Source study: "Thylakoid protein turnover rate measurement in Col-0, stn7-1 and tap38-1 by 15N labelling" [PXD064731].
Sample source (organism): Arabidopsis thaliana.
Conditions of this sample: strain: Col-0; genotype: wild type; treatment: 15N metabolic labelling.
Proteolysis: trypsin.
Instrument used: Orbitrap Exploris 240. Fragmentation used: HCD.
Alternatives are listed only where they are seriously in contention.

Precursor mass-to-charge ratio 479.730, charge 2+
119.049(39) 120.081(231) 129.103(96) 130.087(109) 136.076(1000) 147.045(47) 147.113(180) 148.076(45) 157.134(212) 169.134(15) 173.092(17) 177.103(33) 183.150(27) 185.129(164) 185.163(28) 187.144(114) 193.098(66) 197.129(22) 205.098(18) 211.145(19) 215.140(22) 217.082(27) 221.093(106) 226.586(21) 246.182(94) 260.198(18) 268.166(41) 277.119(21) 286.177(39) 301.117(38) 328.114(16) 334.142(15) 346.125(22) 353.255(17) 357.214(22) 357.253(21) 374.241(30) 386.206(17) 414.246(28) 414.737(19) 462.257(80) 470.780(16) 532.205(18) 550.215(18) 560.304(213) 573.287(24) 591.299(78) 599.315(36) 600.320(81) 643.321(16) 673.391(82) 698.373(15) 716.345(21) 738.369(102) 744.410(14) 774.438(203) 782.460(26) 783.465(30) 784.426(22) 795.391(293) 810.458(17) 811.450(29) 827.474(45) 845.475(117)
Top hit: YGFESEVK - secure
Modified residues: none
Formula: C44H63N9O15
Matched intensity: 56%
Bond coverage: 6 of 7
Precursor neutral mass: 957.445 Da
Interpreted peaks:
120.081	immonium F
129.103	y1-H2O
130.087	y1-NH3
136.076	immonium Y
147.113	y1
177.103	int GF-CO
193.098	a2
205.098	int GF
217.082	int ES
221.093	b2
246.182	y2
277.119	int FE
328.114	int ESE-H2O
334.142	int GFE
346.125	int ESE
357.214	y3-H2O
462.257	y4
573.287	y5-H2O
591.299	y5
738.369	y6
795.391	y7
Likely co-fragmented peptide: IATIGENIK/2 at m/z 479.78, with b2 185.129, y2 260.198, b3 286.177, y3 374.241, y5 560.304, y6 673.391, y7 774.438, y8 845.475